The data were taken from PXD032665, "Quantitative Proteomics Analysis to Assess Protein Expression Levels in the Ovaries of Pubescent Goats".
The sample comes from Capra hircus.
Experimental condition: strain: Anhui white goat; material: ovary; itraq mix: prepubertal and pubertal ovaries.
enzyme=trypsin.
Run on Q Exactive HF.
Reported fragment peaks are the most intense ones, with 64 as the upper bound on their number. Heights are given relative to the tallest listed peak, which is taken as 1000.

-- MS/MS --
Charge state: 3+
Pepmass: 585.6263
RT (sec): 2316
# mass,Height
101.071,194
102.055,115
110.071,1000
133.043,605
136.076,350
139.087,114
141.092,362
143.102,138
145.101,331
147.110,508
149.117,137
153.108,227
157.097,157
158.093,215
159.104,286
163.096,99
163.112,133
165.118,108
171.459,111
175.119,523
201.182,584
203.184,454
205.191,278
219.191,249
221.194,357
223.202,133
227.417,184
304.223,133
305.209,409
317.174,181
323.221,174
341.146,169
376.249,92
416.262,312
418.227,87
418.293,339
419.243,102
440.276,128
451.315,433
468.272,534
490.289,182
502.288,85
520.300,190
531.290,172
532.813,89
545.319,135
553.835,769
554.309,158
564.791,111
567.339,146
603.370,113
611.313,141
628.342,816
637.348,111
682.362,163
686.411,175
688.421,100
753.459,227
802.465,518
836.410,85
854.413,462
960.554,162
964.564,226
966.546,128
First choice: [iTRAQ8plex]-YVDGDLC[Carbamidomethyl]PDQIR 0.99
Mods: an iTRAQ 8-plex tag on the N-terminus and carbamidomethylation on C7 | Precursor mass error: -2.3 ppm | Share of listed intensity explained: 33% | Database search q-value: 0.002 | Neutral mass: 1753.857 Da | Order not fixed by the main ion series: G4-D5, L6-C7, Q10-I11
Peak assignments:
| m/z | ion |
|---|---|
| 175.119 | y1 |
| 416.262 | y3 |
| 531.290 | y4 |
| 628.342 | y5 |
| 468.272 | b1 |
| 567.339 | b2 |
| 682.362 | b3 |
| 854.413 | b5 |
| 158.093 | y1-NH3 |
| 611.313 | y5-NH3 |
| 836.410 | b5-H2O |
| 440.276 | a1 |
| 341.146 | internal PDQ |
| 101.071 | Imm-Q |
| 133.043 | Imm-C(cam) |
| 136.076 | Imm-Y |
| 305.209 | tag ion |